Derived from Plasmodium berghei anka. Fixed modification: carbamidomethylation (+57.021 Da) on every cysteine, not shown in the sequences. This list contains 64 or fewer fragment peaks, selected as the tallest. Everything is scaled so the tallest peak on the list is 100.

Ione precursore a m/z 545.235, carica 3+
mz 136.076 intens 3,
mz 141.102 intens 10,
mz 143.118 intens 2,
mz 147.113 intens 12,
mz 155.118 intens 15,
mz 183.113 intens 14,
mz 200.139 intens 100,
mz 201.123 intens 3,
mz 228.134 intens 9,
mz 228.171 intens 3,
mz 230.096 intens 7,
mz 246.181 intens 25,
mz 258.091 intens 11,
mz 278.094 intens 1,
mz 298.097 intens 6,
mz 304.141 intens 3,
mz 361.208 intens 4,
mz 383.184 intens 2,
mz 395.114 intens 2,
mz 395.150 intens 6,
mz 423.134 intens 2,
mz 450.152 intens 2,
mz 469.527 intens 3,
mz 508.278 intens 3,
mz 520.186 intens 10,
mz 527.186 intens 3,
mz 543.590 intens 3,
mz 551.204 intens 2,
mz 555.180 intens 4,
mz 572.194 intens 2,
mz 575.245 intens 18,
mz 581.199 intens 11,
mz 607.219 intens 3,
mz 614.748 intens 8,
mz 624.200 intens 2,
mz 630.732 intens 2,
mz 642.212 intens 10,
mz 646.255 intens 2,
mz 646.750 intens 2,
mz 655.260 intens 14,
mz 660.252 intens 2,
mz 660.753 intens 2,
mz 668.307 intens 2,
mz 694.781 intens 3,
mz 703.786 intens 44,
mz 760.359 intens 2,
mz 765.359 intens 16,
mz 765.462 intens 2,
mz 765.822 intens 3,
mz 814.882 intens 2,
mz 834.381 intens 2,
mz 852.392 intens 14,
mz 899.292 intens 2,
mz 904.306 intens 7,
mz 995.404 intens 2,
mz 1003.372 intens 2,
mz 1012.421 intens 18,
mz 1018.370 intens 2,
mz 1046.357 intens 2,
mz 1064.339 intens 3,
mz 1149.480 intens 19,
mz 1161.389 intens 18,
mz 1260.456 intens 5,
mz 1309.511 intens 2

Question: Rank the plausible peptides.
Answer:
1) NIPCHCSPCFDVK | 99%

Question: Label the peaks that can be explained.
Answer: 147.113 is y1; 200.139 is a2; 228.134 is b2; 228.171 is y2-H2O; 230.096 is PC-CO internal; 246.181 is y2; 258.091 is PC internal; 298.097 is CH internal; 361.208 is y3; 383.184 is y6++; 395.150 is PCH internal; 423.134 is CFD internal; 469.527 is y11+++; 508.278 is y4; 520.186 is PCFD internal; 555.180 is PCHC internal; 575.245 is y9++; 642.212 is PCHCS internal; 646.255 is y10-H2O++; 646.750 is y10-NH3++; 655.260 is y10++; 668.307 is y5; 703.786 is y11++; 765.359 is y6; 834.381 is y7-H2O; 852.392 is y7; 995.404 is y8-NH3; 1012.421 is y8; 1149.480 is y9; 1309.511 is y10